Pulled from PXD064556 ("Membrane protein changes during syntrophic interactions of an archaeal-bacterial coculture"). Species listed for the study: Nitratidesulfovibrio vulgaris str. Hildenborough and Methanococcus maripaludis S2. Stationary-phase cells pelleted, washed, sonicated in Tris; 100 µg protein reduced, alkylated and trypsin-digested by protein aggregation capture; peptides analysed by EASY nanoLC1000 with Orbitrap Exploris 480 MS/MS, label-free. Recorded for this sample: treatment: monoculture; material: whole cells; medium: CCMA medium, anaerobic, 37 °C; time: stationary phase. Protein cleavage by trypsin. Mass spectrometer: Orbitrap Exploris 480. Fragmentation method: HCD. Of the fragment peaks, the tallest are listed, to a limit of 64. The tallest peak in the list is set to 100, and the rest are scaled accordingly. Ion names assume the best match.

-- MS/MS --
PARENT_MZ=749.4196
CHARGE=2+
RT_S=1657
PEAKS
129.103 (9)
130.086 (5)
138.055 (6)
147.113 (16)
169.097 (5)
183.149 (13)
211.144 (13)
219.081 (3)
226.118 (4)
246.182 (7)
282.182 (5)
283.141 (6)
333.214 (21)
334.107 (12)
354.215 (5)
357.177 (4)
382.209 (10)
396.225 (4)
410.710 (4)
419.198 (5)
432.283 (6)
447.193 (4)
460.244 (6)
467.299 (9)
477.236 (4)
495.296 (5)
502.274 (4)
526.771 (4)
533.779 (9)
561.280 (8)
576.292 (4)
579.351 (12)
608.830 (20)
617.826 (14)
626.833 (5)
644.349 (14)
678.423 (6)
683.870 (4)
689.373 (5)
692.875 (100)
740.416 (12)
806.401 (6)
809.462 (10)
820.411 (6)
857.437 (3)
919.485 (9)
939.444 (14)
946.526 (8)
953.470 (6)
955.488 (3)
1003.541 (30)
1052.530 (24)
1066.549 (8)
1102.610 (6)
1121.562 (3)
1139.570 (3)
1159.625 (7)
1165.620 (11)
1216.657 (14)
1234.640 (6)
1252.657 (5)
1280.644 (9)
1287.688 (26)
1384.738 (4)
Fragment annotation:
y1 +K: 147.11
y2 +V: 246.18
y3 +S: 333.21
y4 +V: 432.28
y5 +F: 579.35
y6 +V: 678.42
y7 +M: 809.46
y8 +H: 946.53
y9 +G: 1003.54
y9^2: 502.27
y10 +V: 1102.61
y11 +G: 1159.63
y12 +G: 1216.66
y12^2: 608.83
y13 +A: 1287.69
y13^2: 644.35
y14 +P: 1384.74
y14^2: 692.88
b2 +LP: 211.14
b3 +A: 282.18
b5 +GG: 396.23
b6 +V: 495.30
b8 +GH: 689.37
b9 +M: 820.41
b9^2: 410.71
b10 +V: 919.49
b10^2: 460.24
b11 +F: 1066.55
b11^2: 533.78
b12 +V: 1165.62
b13 +S: 1252.66
b13^2: 626.83
y1-H2O: 129.10
y1-NH3: 130.09
y14-H2O^2: 683.87
b13-H2O: 1234.64
b13-H2O^2: 617.83
a2: 183.15
a6: 467.30
prec-H2O^2: 740.42
PA internal: 169.10
PAG internal: 226.12
PAGG internal: 283.14
PAGGV internal: 382.21
Top hit: LPAGGVGHMVFVSVK (99%)
Mods: none
Formula: C69H112N18O17S
Share of listed intensity explained: 79%
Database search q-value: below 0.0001
Species: Methanococcus maripaludis
Residues whose order the peaks leave open: none
Looks chimeric with: AM(ox)DILSEEGLNYK, charge 2, m/z 749.86; its peaks: b2 219.08, b3 334.11, b4 447.19, y8 939.44, y9 1052.53, y11 1280.64